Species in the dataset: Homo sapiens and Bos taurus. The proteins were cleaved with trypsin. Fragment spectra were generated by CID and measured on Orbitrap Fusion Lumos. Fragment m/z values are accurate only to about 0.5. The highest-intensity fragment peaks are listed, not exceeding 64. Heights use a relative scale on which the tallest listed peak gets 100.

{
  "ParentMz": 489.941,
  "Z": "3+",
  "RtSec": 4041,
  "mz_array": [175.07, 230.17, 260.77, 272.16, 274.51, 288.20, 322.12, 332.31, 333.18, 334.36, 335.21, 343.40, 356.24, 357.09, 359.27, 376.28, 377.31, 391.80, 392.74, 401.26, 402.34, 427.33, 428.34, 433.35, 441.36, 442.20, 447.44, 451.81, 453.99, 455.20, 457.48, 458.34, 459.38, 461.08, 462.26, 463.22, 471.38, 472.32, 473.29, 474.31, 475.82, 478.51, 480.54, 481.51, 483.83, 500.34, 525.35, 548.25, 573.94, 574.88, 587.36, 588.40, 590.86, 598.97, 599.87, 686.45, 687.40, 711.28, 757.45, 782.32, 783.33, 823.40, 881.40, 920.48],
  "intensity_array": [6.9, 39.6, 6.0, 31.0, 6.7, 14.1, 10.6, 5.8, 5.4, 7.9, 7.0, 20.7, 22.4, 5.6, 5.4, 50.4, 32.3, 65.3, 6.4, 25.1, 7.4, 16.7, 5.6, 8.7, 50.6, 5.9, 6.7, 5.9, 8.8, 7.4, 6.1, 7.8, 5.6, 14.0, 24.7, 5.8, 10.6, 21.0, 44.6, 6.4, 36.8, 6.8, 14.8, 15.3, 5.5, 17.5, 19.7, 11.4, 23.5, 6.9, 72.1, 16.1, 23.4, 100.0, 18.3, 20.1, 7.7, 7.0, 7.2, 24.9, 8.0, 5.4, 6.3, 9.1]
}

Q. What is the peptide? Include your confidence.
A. [TMT6plex]-K[TMT6plex]AFDM[Oxidation]EPR
Est. probability: 0.90
Next best: nothing close

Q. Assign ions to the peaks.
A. 598.97 (b6++); 587.36 (b1+); 441.36 (y7++); 272.16 (y2+); 401.26 (y3+); 525.35 (b5-H2O++); 588.40 (b1+ isotope); 461.08 (b4++); 548.25 (y4+); 920.48 (b4+); 402.34 (y3+ isotope); 175.07 (y1+); 881.40 (y7+); 332.31 (y5++)

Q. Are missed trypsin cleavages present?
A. The missed-cleavage count is 1, with no cut after K1.